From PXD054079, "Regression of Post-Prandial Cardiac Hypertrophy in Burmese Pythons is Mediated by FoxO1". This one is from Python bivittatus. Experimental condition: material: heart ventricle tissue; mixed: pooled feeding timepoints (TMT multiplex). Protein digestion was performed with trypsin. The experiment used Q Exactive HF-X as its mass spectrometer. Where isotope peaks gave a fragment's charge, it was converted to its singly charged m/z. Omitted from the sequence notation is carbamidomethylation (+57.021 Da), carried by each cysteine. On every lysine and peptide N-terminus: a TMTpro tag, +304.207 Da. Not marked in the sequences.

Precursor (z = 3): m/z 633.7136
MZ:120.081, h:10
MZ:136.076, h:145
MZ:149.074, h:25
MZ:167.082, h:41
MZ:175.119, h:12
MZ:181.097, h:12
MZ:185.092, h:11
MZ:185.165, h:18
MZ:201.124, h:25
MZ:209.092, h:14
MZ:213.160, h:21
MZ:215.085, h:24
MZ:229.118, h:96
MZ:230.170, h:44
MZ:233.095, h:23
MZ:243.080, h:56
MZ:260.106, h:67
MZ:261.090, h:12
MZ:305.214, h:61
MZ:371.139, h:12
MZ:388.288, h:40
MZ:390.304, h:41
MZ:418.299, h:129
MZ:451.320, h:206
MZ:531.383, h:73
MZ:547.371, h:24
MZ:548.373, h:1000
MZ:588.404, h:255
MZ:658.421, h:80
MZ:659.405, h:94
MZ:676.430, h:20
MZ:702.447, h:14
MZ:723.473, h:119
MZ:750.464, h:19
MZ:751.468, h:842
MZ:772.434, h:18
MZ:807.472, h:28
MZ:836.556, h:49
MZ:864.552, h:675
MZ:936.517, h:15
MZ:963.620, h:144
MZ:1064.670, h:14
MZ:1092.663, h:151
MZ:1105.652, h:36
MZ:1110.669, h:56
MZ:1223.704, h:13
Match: ILGYIVEMQPK - high
PTMs: only the fixed ones
Calculated monoisotopic mass: 1898.1196 Da
Precursor mass error: -0.4 ppm
Share of listed intensity explained: 92%
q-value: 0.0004
Source protein: Titin (TTN, A0A9F5I8Y1)
Position in protein: 23537-23547
Organism: Python bivittatus
Neutral mass: 1898.119 Da
Order not fixed by the main ion series: none
What each peak is:
- immonium Y, 136.08
- int IV-CO, 185.17
- int VE-CO, 201.12
- int IV, 213.16
- int VE, 229.12
- int EM-CO, 233.10
- int EM-H2O, 243.08
- int MQ, 260.11
- int EM, 261.09
- cleaved tag, 305.21
- a1, 390.30
- b1, 418.30
- y1, 451.32
- b2, 531.38
- y2, 548.37
- b3, 588.40
- y3-H2O, 658.42
- y3-NH3, 659.41
- y3, 676.43
- a4, 723.47
- b4, 751.47
- y4, 807.47
- a5, 836.56
- b5, 864.55
- y5, 936.52
- b6, 963.62
- a7, 1064.67
- b7, 1092.66
- b8, 1223.70